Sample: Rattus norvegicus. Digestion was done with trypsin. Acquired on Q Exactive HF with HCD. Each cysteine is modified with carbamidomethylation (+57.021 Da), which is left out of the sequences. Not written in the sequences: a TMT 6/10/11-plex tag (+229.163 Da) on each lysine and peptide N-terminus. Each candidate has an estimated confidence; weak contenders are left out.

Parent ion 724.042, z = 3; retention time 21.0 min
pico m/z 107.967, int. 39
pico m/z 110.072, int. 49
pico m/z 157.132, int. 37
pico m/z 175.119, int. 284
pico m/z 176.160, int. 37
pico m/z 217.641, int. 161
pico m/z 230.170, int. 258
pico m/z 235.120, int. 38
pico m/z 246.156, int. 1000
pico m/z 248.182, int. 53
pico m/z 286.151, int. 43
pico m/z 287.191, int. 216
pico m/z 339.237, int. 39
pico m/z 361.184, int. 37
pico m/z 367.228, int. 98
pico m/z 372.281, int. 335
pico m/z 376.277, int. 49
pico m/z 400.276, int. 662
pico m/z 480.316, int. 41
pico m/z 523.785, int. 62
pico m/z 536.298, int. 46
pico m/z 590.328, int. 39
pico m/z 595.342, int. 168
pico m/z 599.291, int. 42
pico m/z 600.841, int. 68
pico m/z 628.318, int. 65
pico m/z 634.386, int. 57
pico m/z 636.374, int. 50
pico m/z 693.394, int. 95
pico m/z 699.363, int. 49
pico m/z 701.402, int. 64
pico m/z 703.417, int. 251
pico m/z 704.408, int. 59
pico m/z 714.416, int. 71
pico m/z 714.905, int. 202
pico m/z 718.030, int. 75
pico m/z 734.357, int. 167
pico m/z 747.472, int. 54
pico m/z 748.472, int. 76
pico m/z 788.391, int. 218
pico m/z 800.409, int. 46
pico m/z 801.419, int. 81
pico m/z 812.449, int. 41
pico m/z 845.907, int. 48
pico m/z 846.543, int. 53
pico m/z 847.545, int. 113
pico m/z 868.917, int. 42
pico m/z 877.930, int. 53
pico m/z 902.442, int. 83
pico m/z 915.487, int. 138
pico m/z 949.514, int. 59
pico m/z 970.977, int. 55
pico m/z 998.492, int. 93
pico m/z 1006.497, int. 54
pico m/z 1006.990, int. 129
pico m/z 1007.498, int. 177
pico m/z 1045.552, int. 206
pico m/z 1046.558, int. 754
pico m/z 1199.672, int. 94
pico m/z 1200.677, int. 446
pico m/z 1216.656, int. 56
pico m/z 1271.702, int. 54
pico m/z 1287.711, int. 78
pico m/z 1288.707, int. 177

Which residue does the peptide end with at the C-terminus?
Arginine, R.

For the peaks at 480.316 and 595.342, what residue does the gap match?
The observed gap, 115.026, agrees with the residue mass of aspartate (D), 115.027.

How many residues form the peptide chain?
Its length is 17 residues.

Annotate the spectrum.
175.12 y(1)+ | 230.17 whole tag | 703.42 y(6)+ | 788.39 y(14)++ | 595.34 b(3)+ | 734.36 b(11)++ | 915.49 y(8)+ | 367.23 b(1)+ | 998.49 b(16)++ | 902.44 y(16)++ | 801.42 y(7)-NH3+ | 718.03 parent-H2O+++ | 628.32 b(9)++ | 877.93 b(14)++ | 110.07 H immonium | 845.91 y(15)++ | 536.30 y(9)++ | 286.15 y(2)-NH3+ | 868.92 b(14)-H2O++ | 480.32 b(2)+ | 339.24 a(1)+ | 590.33 y(5)+

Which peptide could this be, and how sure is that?
HLDSSSNERPDISSIQR, high, 99%
Apparently also in the isolation window: GIPHLVTHDAR, charge 2, m/z 722.92; its peaks: 246.16 y(2)+ | 361.18 y(3)+ | 400.28 b(2)+ | 599.29 y(5)+ | 634.39 b(4)+ | 747.47 b(5)+ | 846.54 b(6)+ | 1045.55 y(9)+ | 1199.67 b(9)+